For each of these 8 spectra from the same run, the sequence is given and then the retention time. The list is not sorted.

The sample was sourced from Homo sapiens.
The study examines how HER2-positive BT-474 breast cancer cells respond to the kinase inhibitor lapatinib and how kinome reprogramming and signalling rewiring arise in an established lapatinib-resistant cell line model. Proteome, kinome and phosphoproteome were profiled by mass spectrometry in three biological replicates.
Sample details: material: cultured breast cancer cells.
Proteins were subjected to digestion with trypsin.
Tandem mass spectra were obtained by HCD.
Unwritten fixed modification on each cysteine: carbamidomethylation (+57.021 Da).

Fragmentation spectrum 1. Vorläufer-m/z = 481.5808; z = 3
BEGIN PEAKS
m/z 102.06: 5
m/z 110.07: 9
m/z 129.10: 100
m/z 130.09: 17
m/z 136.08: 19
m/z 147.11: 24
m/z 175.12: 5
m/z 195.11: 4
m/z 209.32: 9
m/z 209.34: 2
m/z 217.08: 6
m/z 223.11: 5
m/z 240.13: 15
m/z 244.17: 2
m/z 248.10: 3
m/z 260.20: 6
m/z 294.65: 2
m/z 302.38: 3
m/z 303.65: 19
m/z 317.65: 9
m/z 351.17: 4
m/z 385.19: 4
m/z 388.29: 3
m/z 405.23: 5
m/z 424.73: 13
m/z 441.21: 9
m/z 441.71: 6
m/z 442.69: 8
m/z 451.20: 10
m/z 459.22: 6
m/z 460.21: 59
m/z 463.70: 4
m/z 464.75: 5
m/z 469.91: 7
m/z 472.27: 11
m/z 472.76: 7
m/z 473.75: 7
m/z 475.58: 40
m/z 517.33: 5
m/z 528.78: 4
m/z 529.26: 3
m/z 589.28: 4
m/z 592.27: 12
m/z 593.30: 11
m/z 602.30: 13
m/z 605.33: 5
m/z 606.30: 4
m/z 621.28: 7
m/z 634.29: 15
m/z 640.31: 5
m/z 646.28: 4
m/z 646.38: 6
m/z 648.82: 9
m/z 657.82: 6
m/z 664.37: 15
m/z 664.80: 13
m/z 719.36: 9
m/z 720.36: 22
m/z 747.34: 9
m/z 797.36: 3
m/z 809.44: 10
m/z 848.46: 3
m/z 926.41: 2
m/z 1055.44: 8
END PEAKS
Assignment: [Gln->pyro-Glu]-QKEQHYEEKIK [secure, 99%]
Annotated peaks: imm. E = 102.06, imm. H = 110.07, y1-H2O = 129.10, y1-NH3 = 130.09, imm. Y = 136.08, y1 = 147.11, b2-NH3 = 223.11, b2 = 240.13, y2 = 260.20, b5++ = 317.65, b3-H2O = 351.17, y3 = 388.29, y6++ = 405.23, b7++ = 463.70, y7-H2O++ = 464.75, y7++ = 473.75, prec-H2O+++ = 475.58, y4 = 517.33, y8-H2O++ = 528.78, y8-NH3++ = 529.26, b9++ = 592.27, y9-H2O++ = 593.30, y9++ = 602.30, b5 = 634.29, y5 = 646.38, b10++ = 648.82, b6 = 797.36, y6 = 809.44, b7 = 926.41, b8 = 1055.44
Recorded at 24.6 min

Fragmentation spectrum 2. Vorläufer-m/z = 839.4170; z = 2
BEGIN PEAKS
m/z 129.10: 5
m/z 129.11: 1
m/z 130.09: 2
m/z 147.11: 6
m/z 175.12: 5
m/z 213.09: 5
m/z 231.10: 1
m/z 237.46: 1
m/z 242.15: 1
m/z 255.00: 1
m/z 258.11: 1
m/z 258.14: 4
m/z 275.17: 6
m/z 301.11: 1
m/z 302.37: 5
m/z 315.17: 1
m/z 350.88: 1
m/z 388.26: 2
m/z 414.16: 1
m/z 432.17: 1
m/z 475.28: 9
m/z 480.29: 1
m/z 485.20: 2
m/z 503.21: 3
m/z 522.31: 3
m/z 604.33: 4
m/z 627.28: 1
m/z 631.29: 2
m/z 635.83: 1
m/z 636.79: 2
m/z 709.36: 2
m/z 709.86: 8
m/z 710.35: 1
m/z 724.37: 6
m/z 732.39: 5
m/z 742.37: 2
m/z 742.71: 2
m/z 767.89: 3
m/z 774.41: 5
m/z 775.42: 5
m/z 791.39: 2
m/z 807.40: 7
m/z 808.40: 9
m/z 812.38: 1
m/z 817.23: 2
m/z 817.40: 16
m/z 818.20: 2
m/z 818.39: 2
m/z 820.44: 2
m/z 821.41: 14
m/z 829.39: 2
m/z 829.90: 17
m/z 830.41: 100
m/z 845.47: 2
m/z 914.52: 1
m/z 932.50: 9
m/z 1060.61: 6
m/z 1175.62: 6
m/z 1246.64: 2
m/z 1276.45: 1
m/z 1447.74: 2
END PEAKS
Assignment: [Acetyl]-TSSNADKSLQESLQK [secure, 99%]
Annotated peaks: y1-H2O = 129.10, y1-NH3 = 130.09, y1 = 147.11, b2-H2O = 213.09, b2 = 231.10, int. LQ = 242.15, int. QE = 258.11, y2-NH3 = 258.14, y2 = 275.17, int. NAD = 301.11, y3 = 388.26, b4-H2O = 414.16, b4 = 432.17, y4 = 475.28, b5-H2O = 485.20, b5 = 503.21, y5 = 604.33, b12-H2O++ = 636.79, y13++ = 724.37, y6 = 732.39, y14++ = 767.89, prec-H2O++ = 830.41, y7 = 845.47, y8 = 932.50, y9 = 1060.61, y10 = 1175.62, y13 = 1447.74
Recorded at 47.0 min

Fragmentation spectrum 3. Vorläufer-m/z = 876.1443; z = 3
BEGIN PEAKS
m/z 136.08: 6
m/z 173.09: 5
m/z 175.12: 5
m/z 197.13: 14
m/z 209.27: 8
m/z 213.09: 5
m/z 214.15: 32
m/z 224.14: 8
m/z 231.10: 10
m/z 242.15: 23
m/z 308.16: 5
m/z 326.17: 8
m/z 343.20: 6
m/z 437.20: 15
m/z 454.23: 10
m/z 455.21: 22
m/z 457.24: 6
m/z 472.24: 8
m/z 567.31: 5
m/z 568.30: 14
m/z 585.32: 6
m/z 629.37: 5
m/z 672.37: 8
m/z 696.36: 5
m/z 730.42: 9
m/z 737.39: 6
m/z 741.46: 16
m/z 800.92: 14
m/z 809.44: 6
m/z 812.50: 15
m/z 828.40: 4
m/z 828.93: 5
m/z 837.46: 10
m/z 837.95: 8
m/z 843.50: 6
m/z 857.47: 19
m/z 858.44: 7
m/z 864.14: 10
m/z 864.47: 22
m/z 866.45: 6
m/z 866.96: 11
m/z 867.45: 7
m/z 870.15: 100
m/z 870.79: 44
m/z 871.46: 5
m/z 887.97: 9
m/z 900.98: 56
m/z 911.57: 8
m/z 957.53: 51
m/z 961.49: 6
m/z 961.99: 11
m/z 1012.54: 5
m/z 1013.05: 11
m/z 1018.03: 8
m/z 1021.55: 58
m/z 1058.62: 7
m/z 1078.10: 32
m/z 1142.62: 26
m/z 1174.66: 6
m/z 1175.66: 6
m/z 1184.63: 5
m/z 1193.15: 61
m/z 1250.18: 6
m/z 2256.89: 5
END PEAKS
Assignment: QLTELQLSLQERESQLTALQAAR [secure, 99%]
Annotated peaks: int. TA = 173.09, y1 = 175.12, int. TE-H2O = 213.09, a2 = 214.15, b2-H2O = 224.14, int. TE = 231.10, b2 = 242.15, b3-NH3 = 326.17, b3 = 343.20, b4-H2O = 454.23, b4-NH3 = 455.21, b4 = 472.24, b5-H2O = 567.31, b5-NH3 = 568.30, b5 = 585.32, y6 = 629.37, y12++ = 672.37, b6-NH3 = 696.36, y7 = 730.42, y14++ = 800.92, b7-NH3 = 809.44, y8 = 843.50, y15++ = 857.47, prec-H2O+++ = 870.15, y16++ = 900.98, y17++ = 957.53, y18-H2O++ = 1012.54, y18-NH3++ = 1013.05, y18++ = 1021.55, y19++ = 1078.10, y20++ = 1142.62, y21-NH3++ = 1184.63, y21++ = 1193.15
Recorded at 92.7 min

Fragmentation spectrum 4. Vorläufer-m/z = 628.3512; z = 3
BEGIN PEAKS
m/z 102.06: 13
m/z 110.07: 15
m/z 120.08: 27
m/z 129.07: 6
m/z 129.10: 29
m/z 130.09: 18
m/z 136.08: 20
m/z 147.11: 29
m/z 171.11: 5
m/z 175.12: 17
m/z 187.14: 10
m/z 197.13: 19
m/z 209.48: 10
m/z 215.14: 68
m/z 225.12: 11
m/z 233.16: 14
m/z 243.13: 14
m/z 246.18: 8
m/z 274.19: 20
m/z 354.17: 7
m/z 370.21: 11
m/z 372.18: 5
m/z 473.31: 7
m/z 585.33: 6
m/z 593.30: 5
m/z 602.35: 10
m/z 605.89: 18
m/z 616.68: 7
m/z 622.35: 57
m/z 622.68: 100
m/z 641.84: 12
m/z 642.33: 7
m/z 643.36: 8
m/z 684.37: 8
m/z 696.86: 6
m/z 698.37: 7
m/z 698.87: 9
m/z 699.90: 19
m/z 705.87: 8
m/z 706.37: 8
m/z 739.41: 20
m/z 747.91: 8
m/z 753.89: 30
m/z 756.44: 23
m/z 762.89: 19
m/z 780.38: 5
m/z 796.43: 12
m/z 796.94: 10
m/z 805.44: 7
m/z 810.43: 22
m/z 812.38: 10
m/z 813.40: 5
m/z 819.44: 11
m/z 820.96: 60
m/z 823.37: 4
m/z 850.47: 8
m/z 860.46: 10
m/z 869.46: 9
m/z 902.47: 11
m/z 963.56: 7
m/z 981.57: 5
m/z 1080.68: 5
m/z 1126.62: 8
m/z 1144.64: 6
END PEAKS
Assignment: EIEILRNLYHENIVK [secure, 99%]
Annotated peaks: a1 = 102.06, imm. H = 110.07, y1-H2O = 129.10, y1-NH3 = 130.09, imm. Y = 136.08, y1 = 147.11, a2 = 215.14, b2-H2O = 225.12, b2 = 243.13, y2 = 246.18, b3-H2O = 354.17, y6++ = 370.21, b3 = 372.18, y4 = 473.31, y5-NH3 = 585.33, y5 = 602.35, prec-H2O+++ = 622.35, prec-NH3+++ = 622.68, y10++ = 643.36, b11-H2O++ = 696.86, y11++ = 699.90, b11++ = 705.87, b11++ isotope = 706.37, y6 = 739.41, b12-H2O++ = 753.89, y12++ = 756.44, b12++ = 762.89, b13-H2O++ = 810.43, b13++ = 819.44, y13++ = 820.96, b14-NH3++ = 860.46, y7 = 902.47, b8-H2O = 963.56, b8 = 981.57, b9-H2O = 1126.62, b9 = 1144.64
Recorded at 87.8 min

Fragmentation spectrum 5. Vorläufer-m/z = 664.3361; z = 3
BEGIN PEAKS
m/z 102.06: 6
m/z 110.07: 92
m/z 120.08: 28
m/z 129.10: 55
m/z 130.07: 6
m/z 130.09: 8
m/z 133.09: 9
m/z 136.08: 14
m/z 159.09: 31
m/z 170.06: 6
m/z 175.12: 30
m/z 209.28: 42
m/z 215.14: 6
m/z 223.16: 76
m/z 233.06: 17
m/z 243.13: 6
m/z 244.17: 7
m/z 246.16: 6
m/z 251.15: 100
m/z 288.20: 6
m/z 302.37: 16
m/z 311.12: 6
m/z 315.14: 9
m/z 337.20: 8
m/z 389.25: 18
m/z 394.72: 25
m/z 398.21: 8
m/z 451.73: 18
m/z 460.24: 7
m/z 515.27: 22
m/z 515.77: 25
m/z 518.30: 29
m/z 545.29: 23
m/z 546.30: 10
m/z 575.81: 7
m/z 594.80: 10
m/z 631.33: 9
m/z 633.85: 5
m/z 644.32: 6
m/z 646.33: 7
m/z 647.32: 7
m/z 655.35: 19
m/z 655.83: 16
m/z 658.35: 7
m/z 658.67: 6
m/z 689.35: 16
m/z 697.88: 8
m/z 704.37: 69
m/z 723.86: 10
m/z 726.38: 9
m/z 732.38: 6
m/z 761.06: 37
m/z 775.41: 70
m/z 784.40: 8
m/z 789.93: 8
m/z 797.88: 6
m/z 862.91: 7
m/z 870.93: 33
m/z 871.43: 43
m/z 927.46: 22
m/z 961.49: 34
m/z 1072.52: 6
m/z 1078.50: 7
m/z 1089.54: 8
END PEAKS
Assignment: HLFFKNDQWAWETLR [secure, 99%]
Annotated peaks: imm. E = 102.06, imm. H = 110.07, imm. F = 120.08, imm. W = 159.09, y1 = 175.12, int. TL = 215.14, a2 = 223.16, b2 = 251.15, y2 = 288.20, int. QW = 315.14, b5++ = 337.20, y3 = 389.25, b3 = 398.21, b7++ = 451.73, y4 = 518.30, b4 = 545.29, b10++ = 644.32, prec-NH3+++ = 658.67, y5 = 704.37, y11++ = 723.86, y6 = 775.41, y13++ = 870.93, y13++ isotope = 871.43, y14++ = 927.46, y7 = 961.49, y8-NH3 = 1072.52, y8 = 1089.54
Recorded at 92.0 min

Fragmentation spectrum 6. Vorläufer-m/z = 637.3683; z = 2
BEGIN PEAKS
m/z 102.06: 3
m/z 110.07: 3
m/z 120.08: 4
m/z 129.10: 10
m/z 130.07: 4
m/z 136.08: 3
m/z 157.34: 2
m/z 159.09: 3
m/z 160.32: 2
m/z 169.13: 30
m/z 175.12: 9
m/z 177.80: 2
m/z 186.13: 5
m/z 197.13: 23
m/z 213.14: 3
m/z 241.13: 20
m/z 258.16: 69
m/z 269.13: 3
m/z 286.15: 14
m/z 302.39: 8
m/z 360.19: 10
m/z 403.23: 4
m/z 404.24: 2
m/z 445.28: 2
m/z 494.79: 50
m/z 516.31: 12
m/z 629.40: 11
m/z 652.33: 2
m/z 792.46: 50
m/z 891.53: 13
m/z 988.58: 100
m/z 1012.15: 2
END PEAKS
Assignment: WVPVYLLLDR [secure, 99%]
Annotated peaks: imm. Y = 136.08, imm. W = 159.09, int. VP-CO = 169.13, y1 = 175.12, int. VP = 197.13, a2 = 258.16, b2 = 286.15, int. PVY = 360.19, y3 = 403.23, y8++ = 494.79, y4 = 516.31, y5 = 629.40, y6 = 792.46, y7 = 891.53, y8 = 988.58
Recorded at 118.2 min

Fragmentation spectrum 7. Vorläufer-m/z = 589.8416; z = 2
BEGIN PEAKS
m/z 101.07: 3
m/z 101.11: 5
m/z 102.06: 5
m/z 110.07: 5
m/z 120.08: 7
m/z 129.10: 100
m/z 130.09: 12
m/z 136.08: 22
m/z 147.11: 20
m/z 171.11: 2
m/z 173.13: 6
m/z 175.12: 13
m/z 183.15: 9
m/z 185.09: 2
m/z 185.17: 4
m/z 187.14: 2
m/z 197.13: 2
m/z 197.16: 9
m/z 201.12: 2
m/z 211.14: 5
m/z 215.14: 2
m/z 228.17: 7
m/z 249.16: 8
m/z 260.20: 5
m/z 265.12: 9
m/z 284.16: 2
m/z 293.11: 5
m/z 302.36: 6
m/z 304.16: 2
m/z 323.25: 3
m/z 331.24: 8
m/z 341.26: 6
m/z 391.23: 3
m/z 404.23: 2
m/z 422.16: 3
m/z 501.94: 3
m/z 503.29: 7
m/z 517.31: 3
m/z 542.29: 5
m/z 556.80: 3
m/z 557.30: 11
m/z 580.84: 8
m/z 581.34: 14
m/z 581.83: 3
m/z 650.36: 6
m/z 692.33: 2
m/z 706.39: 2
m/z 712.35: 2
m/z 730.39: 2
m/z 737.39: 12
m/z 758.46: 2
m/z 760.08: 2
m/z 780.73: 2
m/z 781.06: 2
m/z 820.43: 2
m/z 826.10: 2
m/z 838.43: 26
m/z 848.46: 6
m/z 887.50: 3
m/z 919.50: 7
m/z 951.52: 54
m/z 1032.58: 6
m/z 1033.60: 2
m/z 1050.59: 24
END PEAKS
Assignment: KVLTSFGDAIK [secure, 99%]
Annotated peaks: a1 = 101.11, imm. F = 120.08, y1-H2O = 129.10, y1-NH3 = 130.09, y1 = 147.11, int. LT-CO = 187.14, int. LT-H2O = 197.13, b2-NH3 = 211.14, int. LT = 215.14, b2 = 228.17, y2 = 260.20, b3-H2O = 323.25, y3 = 331.24, b3 = 341.26, y5 = 503.29, prec-H2O++ = 580.84, prec-NH3++ = 581.34, y6 = 650.36, y7 = 737.39, y8-H2O = 820.43, y8 = 838.43, b8 = 848.46, b9 = 919.50, y9 = 951.52, b10 = 1032.58, y10 = 1050.59
Recorded at 62.1 min

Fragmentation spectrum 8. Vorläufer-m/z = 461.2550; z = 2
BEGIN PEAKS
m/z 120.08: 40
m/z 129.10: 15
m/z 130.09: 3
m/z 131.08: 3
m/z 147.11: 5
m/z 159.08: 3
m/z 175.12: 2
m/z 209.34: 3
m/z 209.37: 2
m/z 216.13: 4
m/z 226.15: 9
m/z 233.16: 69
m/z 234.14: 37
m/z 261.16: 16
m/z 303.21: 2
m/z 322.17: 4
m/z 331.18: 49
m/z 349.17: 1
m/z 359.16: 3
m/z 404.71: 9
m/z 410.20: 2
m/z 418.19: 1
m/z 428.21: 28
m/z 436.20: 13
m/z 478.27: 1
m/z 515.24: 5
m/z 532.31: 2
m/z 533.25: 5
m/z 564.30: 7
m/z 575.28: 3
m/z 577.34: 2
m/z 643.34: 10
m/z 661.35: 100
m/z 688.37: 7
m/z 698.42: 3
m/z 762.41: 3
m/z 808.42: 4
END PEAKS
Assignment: LFPKSDSK [secure, 99%]
Annotated peaks: imm. F = 120.08, y1-H2O = 129.10, y1-NH3 = 130.09, y1 = 147.11, y2-H2O = 216.13, int. PK = 226.15, a2 = 233.16, y2 = 234.14, b2 = 261.16, y6-H2O++ = 322.17, y6++ = 331.18, y3 = 349.17, y7++ = 404.71, y4-H2O = 418.19, int. PKSD = 428.21, y4 = 436.20, int. PKSDS = 515.24, y5 = 564.30, y6-H2O = 643.34, y6 = 661.35, b6 = 688.37, y7 = 808.42
Recorded at 28.1 min